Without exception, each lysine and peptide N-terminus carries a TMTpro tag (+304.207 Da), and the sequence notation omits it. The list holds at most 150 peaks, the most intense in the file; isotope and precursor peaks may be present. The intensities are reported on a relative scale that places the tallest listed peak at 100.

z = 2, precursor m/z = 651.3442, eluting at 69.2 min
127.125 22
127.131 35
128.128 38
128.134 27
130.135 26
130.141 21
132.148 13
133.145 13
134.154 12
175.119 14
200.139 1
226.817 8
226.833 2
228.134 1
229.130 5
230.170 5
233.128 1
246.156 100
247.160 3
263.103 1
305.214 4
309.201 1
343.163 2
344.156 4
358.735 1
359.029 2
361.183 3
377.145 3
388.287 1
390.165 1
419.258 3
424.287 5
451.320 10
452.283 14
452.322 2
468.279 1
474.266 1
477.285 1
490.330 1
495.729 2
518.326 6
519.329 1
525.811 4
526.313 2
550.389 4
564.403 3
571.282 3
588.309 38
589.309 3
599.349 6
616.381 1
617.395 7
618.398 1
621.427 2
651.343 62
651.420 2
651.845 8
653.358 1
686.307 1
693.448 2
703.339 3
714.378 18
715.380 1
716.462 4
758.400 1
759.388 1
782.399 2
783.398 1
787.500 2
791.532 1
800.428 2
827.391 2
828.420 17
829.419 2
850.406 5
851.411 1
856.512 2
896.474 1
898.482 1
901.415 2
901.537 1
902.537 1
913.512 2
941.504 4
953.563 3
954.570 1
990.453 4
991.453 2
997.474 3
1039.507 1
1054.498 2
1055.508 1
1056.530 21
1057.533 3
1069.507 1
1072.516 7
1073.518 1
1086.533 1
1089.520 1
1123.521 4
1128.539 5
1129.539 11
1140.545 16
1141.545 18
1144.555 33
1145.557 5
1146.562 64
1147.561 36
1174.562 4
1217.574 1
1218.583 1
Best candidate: FFDNIDAR, probability 99%
Calculated monoisotopic mass: 1300.6736 Da; Mass error: +0.2 ppm; Backbone bonds with an ion: 7 of 7; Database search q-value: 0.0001; Protein match: Uncharacterized protein (Bd2463, Q6MKD6); Location: 64-71; Order taken from the database: none
Explained peaks: 246.156 y2+; 651.343 precursor++; 588.309 y5+; 128.128 reporter; 127.131 reporter; 128.134 reporter; 130.135 reporter; 127.125 reporter; 1056.530 b6+; 130.141 reporter; 714.378 b3+; 828.420 b4+; 452.283 b1+; 175.119 y1+; 133.145 reporter; 132.148 reporter; 134.154 reporter; 651.845 precursor++ 13C; 599.349 b2+; 850.406 y7+; 229.130 y2-NH3+; 424.287 a1+; 941.504 b5+; 344.156 y3-NH3+; 305.214 tag ion; 571.282 y5-NH3+; 589.309 y5+ 13C; 703.339 y6+; 361.183 y3+; 377.145 int. FDN; 1057.533 b6+ 13C; 247.160 y2+ 13C; 800.428 a4+; 913.512 a5+; 829.419 b4+ 13C; 343.163 y6-H2O++; 1039.507 b6-NH3+; 715.380 b3+ 13C; 686.307 y6-NH3+; 228.134 int. NI; 474.266 y4+; 200.139 int. NI-CO; 263.103 int. FD; 851.411 y7+ 13C
Looks chimeric with: NVVVANPPYELK, charge 3, m/z 651.06; its peaks: 451.320 y1+; 518.326 b2+; 564.403 y2+; 617.395 b3+; 693.448 y3+; 716.462 b4+; 787.500 b5+; 856.512 y4+; 901.537 b6+; 953.563 y5+

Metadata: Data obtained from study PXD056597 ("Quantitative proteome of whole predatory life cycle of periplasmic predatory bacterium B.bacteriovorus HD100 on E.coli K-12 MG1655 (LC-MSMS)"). The material is from Bdellovibrio bacteriovorus HD100. Experimental condition: strain: HD100 and K-12 MG1655; material: cell pellet; genotype: wild type; medium: Ca/HEPES buffer. Digestion of the proteins employed trypsin. Measurements were performed with Orbitrap Fusion Lumos as the instrument.